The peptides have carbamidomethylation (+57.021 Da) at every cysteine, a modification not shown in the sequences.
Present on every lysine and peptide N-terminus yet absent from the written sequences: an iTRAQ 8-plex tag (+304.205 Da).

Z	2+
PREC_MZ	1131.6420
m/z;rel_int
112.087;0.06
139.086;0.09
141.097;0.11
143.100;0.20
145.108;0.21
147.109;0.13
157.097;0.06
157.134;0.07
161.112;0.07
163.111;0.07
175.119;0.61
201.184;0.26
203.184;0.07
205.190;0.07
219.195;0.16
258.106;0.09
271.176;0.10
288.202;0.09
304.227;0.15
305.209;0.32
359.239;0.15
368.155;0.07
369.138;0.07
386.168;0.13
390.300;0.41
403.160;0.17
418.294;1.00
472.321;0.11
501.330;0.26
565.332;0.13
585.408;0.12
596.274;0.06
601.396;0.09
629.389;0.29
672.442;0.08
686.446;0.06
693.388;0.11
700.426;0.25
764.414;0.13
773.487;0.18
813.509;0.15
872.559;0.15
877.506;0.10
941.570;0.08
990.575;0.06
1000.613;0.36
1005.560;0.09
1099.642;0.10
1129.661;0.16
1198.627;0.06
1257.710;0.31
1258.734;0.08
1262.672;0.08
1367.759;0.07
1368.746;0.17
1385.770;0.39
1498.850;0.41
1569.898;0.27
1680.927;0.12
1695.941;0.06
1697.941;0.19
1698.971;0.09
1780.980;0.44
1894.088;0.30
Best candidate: IM[Oxidation]QALQQEQVSTLLALR
Posterior probability: 0.99
Chemical formula: C91[13C]7H172N27[15N]O30S
Theoretical neutral mass: 2261.2720 Da
Error: -1.1 ppm
Explained intensity: 74%
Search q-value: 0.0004
Protein: Uncharacterized protein (PHATR_46709, B5Y3J3)
Protein positions: 165-181
Fragment assignments:
112.087 → immonium R-NH3
175.119 → y1
258.106 → QE internal
271.176 → y2-NH3
288.202 → y2
305.209 → intact tag
359.239 → y3
368.155 → QQE-H2O internal
386.168 → QQE internal
390.300 → a1
418.294 → b1
472.321 → y4
501.330 → b2-CH4SO
565.332 → b2
585.408 → y5
629.389 → b3-CH4SO
686.446 → y6
693.388 → b3
700.426 → b4-CH4SO
764.414 → b4
773.487 → y7
813.509 → b5-CH4SO
872.559 → y8
877.506 → b5
941.570 → b6-CH4SO
1000.613 → y9
1005.560 → b6
1099.642 → parent-CH4SO(2+)
1129.661 → y10
1257.710 → y11
1262.672 → b8
1367.759 → y12-H2O
1368.746 → y12-NH3
1385.770 → y12
1498.850 → y13
1569.898 → y14
1680.927 → y15-NH3
1697.941 → y15
1780.980 → y16-CH4SO

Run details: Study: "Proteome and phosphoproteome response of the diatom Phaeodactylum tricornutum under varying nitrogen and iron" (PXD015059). Species: Phaeodactylum tricornutum. Experimental condition: material: cells. Digest: trypsin. Analysis was carried out on LTQ Orbitrap Velos.